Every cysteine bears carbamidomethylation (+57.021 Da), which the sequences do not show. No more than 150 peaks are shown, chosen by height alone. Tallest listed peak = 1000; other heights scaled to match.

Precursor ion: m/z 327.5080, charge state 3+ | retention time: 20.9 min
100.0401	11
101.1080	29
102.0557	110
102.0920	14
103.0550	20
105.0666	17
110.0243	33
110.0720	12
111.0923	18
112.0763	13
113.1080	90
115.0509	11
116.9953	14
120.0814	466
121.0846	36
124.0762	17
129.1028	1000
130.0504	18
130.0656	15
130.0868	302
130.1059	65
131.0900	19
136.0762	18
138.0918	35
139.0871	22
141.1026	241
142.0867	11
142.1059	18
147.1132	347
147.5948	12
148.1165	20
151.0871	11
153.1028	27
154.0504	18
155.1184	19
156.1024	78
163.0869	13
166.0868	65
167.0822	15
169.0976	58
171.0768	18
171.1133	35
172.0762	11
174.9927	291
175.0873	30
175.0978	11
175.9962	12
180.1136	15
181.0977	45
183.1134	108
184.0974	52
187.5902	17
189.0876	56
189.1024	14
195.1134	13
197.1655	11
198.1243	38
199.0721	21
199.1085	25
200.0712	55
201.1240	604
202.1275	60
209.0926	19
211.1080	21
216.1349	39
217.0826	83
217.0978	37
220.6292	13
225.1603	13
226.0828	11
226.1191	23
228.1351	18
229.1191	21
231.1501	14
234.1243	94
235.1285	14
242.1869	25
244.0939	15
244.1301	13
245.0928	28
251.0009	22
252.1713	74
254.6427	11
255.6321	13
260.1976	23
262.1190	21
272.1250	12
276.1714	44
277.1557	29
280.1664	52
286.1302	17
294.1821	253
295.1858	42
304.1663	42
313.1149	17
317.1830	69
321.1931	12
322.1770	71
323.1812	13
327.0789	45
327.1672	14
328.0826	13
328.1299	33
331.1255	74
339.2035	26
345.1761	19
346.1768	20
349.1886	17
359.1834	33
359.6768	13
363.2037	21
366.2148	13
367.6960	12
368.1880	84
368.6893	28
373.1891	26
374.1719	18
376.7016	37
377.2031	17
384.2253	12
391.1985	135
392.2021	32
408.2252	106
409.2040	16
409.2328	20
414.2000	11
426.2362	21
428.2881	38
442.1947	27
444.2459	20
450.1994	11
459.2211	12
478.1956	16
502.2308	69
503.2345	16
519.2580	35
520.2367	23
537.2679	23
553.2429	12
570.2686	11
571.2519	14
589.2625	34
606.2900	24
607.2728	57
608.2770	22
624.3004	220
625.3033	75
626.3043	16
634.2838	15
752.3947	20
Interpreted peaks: y1 (147.11) | y2 (294.18) | y2++ (147.59) | y3 (408.23) | y4 (537.27) | y5 (624.30) | y6 (752.39) | y6++ (376.70) | b2 (229.12) | b4 (444.25) | y1-H2O (129.10) | y1-NH3 (130.09) | y2-H2O (276.17) | y2-NH3 (277.16) | y3-NH3 (391.20) | y4-H2O (519.26) | y4-NH3 (520.24) | y5-H2O (606.29) | y5-NH3 (607.27) | y6-H2O++ (367.70) | y6-NH3++ (368.19) | b2-H2O (211.11) | b3-H2O (339.20) | b4-H2O (426.24) | a2 (201.12) | int. SE-CO (189.09) | int. KS-H2O (198.12) | int. SE-H2O (199.07) | int. KS (216.13) | int. SE (217.08) | int. EN-H2O (226.08) | int. NF-CO (234.12) | int. LK (242.19) | int. EN (244.09) | int. NF (262.12) | int. SEN-H2O (313.11) | int. KSE-H2O (327.17) | int. SEN (331.13) | int. KSE (345.18) | int. KSEN (459.22) | int. SENF (478.20) | imm. K (101.11) | imm. E (102.06) | imm. F (120.08) | imm. F M+1 (121.08) | y1-NH3 M+1 (131.09) | y1 M+1 (148.12) | a2 M+1 (202.13) | int. NF-CO M+1 (235.13) | y2 M+1 (295.19) | y6-NH3++ M+1 (368.69) | y6++ M+1 (377.20) | y3-NH3 M+1 (392.20) | y3 M+1 (409.23) | y5-NH3 M+1 (608.28) | y5 M+1 (625.30) | y5 M+2 (626.30)
Best hit: DLKSENFK
Probability correct: 99%
Modifications: none
Molecular formula: C43H69N11O15
Explained intensity: 63%
Bond coverage: 6 of 7
Order not shown by the fragments: D1-L2

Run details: This one is from Equus caballus. The peptides result from digestion with trypsin. Instrument: Q Exactive.